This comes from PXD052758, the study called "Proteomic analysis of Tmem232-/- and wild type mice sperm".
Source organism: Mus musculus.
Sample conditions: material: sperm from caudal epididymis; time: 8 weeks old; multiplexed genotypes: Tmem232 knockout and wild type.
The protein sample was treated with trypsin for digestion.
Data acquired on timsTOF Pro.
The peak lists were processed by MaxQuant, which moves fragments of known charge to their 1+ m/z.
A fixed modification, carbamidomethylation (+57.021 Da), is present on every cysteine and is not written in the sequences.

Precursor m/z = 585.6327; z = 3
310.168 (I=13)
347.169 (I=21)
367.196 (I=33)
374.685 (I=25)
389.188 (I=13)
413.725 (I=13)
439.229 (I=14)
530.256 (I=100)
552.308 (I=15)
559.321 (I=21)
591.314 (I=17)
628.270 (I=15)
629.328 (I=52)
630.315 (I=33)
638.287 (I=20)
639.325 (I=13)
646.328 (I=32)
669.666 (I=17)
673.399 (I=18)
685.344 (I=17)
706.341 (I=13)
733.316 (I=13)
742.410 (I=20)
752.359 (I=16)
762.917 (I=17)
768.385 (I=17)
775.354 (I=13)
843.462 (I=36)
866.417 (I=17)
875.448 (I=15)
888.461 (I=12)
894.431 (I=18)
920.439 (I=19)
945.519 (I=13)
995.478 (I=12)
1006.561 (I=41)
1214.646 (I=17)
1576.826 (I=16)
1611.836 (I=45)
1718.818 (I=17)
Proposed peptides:
* GSSTLHEVTTIVYGYK (prob. 0.90)
Elemental formula: C79H123N19O26 | Theoretical neutral mass: 1753.8887 Da | Mass error: -7.1 ppm | Backbone bonds with an ion: 5 of 15 | Neutral mass: 1753.876 Da | Order not shown by the fragments: G1-T9, G14-K16
Matched peaks: 367.196 (y3), 439.229 (int(STLH)), 530.256 (y4), 629.328 (y5), 646.328 (y11-H2O^2), 742.410 (y6), 843.462 (y7), 894.431 (b9-H2O), 995.478 (b10-H2O)